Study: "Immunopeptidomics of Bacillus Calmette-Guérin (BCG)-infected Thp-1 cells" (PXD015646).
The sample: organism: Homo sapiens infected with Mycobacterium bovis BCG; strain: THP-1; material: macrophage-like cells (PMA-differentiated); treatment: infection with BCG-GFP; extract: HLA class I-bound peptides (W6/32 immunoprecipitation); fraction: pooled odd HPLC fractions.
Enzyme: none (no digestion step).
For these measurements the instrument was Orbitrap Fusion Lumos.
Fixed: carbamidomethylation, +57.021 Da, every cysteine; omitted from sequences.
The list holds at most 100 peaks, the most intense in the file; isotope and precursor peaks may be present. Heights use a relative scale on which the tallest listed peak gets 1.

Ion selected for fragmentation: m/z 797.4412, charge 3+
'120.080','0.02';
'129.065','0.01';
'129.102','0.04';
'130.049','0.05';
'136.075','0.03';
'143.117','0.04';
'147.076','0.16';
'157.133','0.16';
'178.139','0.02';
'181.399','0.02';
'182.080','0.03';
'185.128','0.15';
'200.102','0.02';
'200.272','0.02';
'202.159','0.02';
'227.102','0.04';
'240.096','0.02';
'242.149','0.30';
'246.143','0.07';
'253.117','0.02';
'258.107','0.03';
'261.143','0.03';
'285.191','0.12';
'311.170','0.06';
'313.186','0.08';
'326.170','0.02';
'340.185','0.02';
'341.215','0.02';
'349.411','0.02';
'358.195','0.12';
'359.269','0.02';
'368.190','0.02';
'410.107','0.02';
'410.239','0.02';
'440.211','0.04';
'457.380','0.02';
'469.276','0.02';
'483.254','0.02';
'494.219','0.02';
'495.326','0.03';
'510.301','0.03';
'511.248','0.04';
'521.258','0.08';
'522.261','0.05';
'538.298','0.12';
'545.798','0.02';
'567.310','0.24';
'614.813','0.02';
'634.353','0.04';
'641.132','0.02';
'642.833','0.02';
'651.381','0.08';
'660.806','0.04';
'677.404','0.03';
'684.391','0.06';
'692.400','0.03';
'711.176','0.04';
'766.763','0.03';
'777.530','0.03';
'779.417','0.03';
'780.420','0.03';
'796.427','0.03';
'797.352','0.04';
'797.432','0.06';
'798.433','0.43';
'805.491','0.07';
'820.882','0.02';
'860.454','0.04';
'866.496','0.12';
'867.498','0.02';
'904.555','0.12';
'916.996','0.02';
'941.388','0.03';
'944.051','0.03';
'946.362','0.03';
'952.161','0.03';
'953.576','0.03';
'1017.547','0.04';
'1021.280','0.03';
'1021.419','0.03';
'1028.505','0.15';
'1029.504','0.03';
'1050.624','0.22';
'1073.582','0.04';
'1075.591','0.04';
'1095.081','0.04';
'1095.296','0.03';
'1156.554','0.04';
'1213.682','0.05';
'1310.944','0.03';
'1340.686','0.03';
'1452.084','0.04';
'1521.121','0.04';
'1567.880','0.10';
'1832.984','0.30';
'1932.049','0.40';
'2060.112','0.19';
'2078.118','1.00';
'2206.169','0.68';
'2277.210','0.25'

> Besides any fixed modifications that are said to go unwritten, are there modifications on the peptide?
The answer is no.

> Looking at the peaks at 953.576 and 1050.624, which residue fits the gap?
The gap equals 97.048 and corresponds to proline (P), which has a residue mass of 97.053.

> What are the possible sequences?
LAGAPLDNAPKEYPPKIQQLVQ [0.99]

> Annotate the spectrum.
2078.118  y(18)
2206.169  y(20)
242.149  b(3)
2277.210  y(21)
1050.624  y(9)
2060.112  y(18)-H2O
147.076  y(1)
157.133  a(2)
185.128  b(2)
285.191  a(4)
1567.880  y(13)
313.186  b(4)
246.143  y(2)
130.049  y(1)-NH3
1213.682  y(10)
511.248  PLDNA internal
440.211  PLDN internal
1095.081  y(20)-NH3++
1340.686  b(13)
953.576  y(8)
136.075  imm(Y)
326.170  PLD internal
341.215  y(3)-H2O
410.239  b(5)
469.276  y(4)-H2O
200.102  AGA internal
129.065  y(1)-H2O

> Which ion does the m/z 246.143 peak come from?
Peak m/z 246.143 -> y(2): the last 2 residues (VQ), charge 1+.